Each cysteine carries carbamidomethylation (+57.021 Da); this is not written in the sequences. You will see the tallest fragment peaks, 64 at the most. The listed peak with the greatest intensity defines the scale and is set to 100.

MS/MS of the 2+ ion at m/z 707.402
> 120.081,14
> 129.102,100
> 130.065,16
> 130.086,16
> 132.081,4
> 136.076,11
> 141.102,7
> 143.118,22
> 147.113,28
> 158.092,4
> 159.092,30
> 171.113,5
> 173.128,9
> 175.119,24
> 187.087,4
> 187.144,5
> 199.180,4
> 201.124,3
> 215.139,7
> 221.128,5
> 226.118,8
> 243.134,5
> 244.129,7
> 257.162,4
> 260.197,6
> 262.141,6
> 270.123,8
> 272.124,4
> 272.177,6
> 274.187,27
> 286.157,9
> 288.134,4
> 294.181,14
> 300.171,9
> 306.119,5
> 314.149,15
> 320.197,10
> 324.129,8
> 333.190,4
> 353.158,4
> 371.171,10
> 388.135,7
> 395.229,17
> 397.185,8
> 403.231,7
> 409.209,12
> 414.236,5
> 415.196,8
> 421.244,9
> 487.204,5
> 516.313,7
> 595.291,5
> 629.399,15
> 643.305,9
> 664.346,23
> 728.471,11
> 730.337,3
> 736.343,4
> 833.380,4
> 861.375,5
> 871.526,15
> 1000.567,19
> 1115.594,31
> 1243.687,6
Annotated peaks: y1 +R 175.119; y2 +V 274.187; y3 +E 403.231; y4 +I 516.313; y5 +L 629.399; y6 +V 728.471; y7 +E(me) 871.526; y8 +E 1000.567; y9 +D 1115.594; y10 +K 1243.687; b2 +GI 171.113; b4 +KD 414.236; y1-17 158.092; y2-17 257.162; a2 143.118; int. DEE(me) 388.135; int. DEE(me)V 487.204
Putative IDs:
1. GIKDEE(me)VLIEVR: 85%
PTMs: methylation on E6
Elemental formula: C62H108N16O21
Intensity explained: 29%
Protein match: aminomethyltransferase (gcvT, Q73M82)
Taxon: Treponema denticola
Observed mass: 1412.789 Da

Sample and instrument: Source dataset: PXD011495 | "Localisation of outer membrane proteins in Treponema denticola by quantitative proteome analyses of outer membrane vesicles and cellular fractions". Taxon: Treponema denticola ATCC 35405. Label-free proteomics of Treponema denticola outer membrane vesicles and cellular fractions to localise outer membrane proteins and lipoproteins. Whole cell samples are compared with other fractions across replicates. Conditions of this sample: strain: ATCC 35405. Protease used: trypsin. Spectrometer: Q Exactive.